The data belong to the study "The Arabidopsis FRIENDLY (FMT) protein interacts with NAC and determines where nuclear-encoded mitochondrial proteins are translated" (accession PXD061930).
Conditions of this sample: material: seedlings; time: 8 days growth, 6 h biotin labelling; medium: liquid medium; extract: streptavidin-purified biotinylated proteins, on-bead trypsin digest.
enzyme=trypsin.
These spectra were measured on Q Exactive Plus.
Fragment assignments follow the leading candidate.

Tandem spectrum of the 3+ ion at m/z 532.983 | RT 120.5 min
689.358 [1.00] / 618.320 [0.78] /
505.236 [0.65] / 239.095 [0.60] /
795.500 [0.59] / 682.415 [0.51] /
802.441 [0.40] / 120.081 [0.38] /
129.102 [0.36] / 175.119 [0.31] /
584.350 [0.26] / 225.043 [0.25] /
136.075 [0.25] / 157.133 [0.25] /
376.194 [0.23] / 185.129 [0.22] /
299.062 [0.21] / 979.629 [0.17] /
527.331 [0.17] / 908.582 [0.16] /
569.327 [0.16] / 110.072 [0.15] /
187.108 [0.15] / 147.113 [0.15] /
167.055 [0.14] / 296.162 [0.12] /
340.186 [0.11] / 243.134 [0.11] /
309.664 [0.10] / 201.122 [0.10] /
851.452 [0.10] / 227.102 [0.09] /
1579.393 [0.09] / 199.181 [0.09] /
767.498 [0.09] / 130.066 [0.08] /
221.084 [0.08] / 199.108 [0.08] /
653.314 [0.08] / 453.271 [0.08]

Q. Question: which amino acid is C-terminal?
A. R = arginine.

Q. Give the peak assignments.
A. {"y1 +R": 175.119, "y3 +NS": 376.194, "y4 +E": 505.236, "y5 +I": 618.320, "y5 2+": 309.664, "y6 +A": 689.358, "y7 +L": 802.441, "b5": 569.327, "b6 +L": 682.415, "b7 +L": 795.500, "b8 +L": 908.582, "a7": 767.498, "internal LA-CO": 157.133, "internal LA": 185.129, "internal TP": 199.108, "internal PE": 227.102, "internal EL": 243.134, "internal PEL": 340.186, "internal PELL": 453.271}

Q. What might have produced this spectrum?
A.
  KITPELLLAIENSR	0.99